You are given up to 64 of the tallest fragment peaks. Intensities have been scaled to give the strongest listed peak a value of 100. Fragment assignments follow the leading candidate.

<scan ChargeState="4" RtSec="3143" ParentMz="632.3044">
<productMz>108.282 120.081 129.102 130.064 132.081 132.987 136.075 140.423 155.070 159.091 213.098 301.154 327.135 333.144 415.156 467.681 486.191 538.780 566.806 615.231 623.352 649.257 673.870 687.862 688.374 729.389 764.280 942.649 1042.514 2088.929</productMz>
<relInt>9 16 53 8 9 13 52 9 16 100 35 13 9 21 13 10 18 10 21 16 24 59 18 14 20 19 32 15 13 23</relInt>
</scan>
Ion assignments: y2 213.098, y4 415.156, y5 486.191, y6 649.257, y7 764.280, b9++ 566.806, b10++ 623.352, b11++ 687.862, b12-H2O++ 729.389, internal-YY 327.135, imm Y 136.075, imm W 159.091
Proposed peptide: KEKHYYIGIIETTWDYASDHG (0.90)
Molecular formula: C116H164N28O36 | Calculated mass: 2525.1863 Da | Intensity explained: 57% | Bonds covered: 8 of 20 | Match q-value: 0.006 | Protein's organism: Homo sapiens | Residues the ladder does not order: K1-I9, T12-W14, S18-D19, H20-G21

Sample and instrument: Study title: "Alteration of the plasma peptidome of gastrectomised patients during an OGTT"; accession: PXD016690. Origin (species): Homo sapiens. Sample details: material: blood plasma; extract: acetonitrile precipitation and HLB solid-phase extraction (peptides). The peptides under study were measured in the absence of a protease digestion step. Mass spectrometer: Q Exactive.